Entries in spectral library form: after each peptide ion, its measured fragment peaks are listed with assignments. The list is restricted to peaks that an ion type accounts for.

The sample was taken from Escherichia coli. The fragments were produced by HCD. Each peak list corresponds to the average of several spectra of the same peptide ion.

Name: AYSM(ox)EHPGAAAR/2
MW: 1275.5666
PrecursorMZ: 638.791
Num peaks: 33
136.076 19 imm(Y)
157.109 15 y1-H2O+
158.092 4 y1-NH3+
175.119 29 y1+
207.113 28 a2+
226.120 4 int(PGA)
235.078 5 int(SM(ox))
235.109 11 b2+
267.110 5 int(EH)
304.128 4 b3-H2O+
317.192 4 y3+
322.140 6 b3+
340.188 8 y7++
445.254 9 y5+
446.228 4 y9-CH4SO++
451.166 3 b4-H2O+
478.226 4 y9++
489.741 19 y10-CH4SO++
501.178 4 int(SM(ox)EH)
521.740 18 y10++
542.306 100 y6+
571.276 6 y11-CH4SO++
571.768 4 y11-CH4SO++ M+1
603.278 4 y11++
606.794 34 p-CH4SO++
671.282 6 b6-CH4SO+
679.365 25 y7+
707.287 6 a6+
735.280 9 b6+
808.411 11 y8+
891.442 4 y9-CH4SO+
978.478 12 y10-CH4SO+
1042.483 7 y10+
Match confidence: near certain

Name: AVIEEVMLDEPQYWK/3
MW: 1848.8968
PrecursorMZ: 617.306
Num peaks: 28
171.113 30 b2+
215.139 10 int(IE-CO)
217.136 12 int(ML-CO)
226.119 22 int(PQ)
243.133 28 int(IE)
245.076 21 int(DE)
245.131 6 int(ML)
259.091 9 int(EE)
284.197 7 b3+
333.192 24 y2+
361.187 38 y5++
372.177 27 int(IEE)
389.181 21 int(PQY)
413.242 19 b4+
496.256 30 y3+
542.283 34 b5+
575.264 8 int(PQYW)
607.289 7 y4-NH3+
613.358 7 a6+
624.314 9 y4+
641.352 38 b6+
721.367 100 y5+
772.393 16 b7+
832.397 16 y6-H2O+
850.406 19 y6+
965.437 56 y7+
1078.522 26 y8+
1209.570 14 y9+
Match confidence: near certain

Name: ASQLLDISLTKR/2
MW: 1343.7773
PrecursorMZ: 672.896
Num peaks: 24
101.072 100 imm(Q)
141.067 11 b2-H2O+
159.078 9 b2+
175.120 27 y1+
214.157 22 int(QL-CO)
216.100 12 int(SQ)
242.152 10 int(QL)
269.126 27 b3-H2O+
287.137 50 b3+
329.185 7 int(SQL)
372.234 7 a4+
400.223 30 b4+
404.266 9 y3+
513.309 6 b5+
517.352 8 y4+
529.840 7 y9++
584.860 11 y10-H2O++
585.357 17 y10-NH3++
604.382 36 y5+
637.384 9 y11++
717.467 42 y6+
832.495 89 y7+
945.580 85 y8+
1058.672 37 y9+
Match confidence: near certain